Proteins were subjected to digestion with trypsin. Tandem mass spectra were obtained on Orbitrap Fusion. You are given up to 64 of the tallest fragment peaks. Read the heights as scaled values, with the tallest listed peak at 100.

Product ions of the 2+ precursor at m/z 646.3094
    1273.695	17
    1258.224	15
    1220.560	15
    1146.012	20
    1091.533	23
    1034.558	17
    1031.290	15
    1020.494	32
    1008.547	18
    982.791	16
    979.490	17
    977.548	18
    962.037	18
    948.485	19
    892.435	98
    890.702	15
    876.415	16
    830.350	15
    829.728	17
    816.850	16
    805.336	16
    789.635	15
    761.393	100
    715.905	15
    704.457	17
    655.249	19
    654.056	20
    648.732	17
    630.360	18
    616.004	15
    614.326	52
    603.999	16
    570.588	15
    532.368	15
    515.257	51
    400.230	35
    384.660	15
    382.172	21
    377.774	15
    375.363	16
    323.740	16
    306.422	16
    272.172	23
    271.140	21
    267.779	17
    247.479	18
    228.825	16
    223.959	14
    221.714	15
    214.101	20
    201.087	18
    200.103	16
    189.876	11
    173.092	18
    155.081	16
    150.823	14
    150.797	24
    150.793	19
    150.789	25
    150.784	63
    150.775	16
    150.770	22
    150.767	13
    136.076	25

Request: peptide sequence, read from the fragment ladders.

At charge 2+, a precursor m/z of 646.3094 gives a neutral mass of 1290.604 Da.

y ladder, read from the C-terminal end, beginning with water plus a proton (19.018):
y2 272.172: +253.154 = a gap that could be P + R
y3 400.230: +128.058 = Q
y4 515.257: +115.027 = D
y5 614.326: +99.069 = V
y6 761.393: +147.067 = F
y7 892.435: +131.042 = M
y8 1020.494: +128.059 = Q
y9 1091.533: +71.039 = A
From the last y ion up to MH+: 200.08 = a gap that could be A + E, or C + P

These singly charged ions give only part of the sequence: [200.08]AQMFVDQ[253.154].

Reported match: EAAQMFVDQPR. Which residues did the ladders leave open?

200.08: EA, 200.080 by calculation
253.154: PR, 253.154 by calculation
Its calculated mass is 1290.603 Da, and the precursor gives 1290.604.

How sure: confident, 99%
Peak labels:
272.172 → y2
400.230 → y3
515.257 → y4
614.326 → y5
761.393 → y6
892.435 → y7
1020.494 → y8
1091.533 → y9
201.087 → b2
382.172 → b4-H2O
173.092 → a2
271.140 → int. AAQ